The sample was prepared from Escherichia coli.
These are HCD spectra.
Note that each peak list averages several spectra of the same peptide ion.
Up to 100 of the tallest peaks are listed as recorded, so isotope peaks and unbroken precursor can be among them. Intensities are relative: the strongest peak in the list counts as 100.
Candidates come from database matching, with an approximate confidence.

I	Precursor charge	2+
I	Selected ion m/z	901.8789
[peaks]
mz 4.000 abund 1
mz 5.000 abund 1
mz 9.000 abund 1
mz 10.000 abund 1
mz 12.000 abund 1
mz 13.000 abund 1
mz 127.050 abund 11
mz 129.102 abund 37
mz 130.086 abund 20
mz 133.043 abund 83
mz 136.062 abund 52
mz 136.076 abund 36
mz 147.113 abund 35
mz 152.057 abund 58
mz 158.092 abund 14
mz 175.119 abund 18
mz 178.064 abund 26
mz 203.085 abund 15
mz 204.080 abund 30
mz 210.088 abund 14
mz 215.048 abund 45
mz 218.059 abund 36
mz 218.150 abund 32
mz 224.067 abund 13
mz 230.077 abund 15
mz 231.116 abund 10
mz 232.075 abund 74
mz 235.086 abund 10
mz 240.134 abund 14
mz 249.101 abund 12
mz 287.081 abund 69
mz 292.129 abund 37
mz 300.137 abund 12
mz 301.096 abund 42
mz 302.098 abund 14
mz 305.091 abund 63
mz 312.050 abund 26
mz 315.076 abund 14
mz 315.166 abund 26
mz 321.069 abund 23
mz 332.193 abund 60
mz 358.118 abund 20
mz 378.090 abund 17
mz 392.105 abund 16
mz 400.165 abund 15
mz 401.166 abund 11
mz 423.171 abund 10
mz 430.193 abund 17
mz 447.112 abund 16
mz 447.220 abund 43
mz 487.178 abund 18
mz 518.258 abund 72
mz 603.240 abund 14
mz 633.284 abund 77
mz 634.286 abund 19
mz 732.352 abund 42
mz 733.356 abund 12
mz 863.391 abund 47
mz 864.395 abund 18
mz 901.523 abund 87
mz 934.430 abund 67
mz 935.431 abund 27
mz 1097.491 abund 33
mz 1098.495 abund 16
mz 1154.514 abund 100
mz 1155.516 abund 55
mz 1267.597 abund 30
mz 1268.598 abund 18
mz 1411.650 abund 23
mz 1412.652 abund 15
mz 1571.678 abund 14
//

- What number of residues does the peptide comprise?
  17 residues in total.

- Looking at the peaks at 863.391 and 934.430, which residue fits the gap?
  They sit 71.039 apart, and that matches alanine (A) (residue mass 71.037).

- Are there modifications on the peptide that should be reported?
  Yes, record carbamidomethylation on C2 and carbamidomethylation on C3.

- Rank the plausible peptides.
  AC[+57.0215]C[+57.0215]GSLGYAMVDADNAK 99%

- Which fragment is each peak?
  147.113 y1 +K, 218.150 y2 +A, 332.193 y3 +N, 447.220 y4 +D, 518.258 y5 +A, 633.284 y6 +D, 732.352 y7 +V, 863.391 y8 +M, 934.430 y9 +A, 1097.491 y10 +Y, 1154.514 y11 +G, 1267.597 y12 +L, 1411.650 y14 +GS, 1571.678 y15 +C[+57.0215], 232.075 b2 +AC[+57.0215], 392.105 b3 +C[+57.0215], 129.102 y1-H2O, 130.086 y1-NH3, 315.166 y3-NH3, 430.193 y4-NH3, 204.080 a2, 203.085 AM internal, 218.059 C[+57.0215]G internal, 230.077 DN internal, 231.116 MV internal, 287.081 C[+57.0215]GS-H2O internal, 292.129 GYA internal, 302.098 DAD internal, 305.091 C[+57.0215]GS internal, 321.069 C[+57.0215]C[+57.0215] internal, 378.090 C[+57.0215]C[+57.0215]G internal, 401.166 VDAD internal, 423.171 GYAM internal, 133.043 immonium C(cam), 136.076 immonium Y, 634.286 y6 13C, 733.356 y7 13C, 864.395 y8 13C, 935.431 y9 13C, 1098.495 y10 13C, 1155.516 y11 13C, 1268.598 y12 13C, 1412.652 y14 13C

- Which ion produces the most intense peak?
  m/z 1154.514 = y11; the last 11 residues (GYAMVDADNAK), charge 1+.

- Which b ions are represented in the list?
  b2 and b3.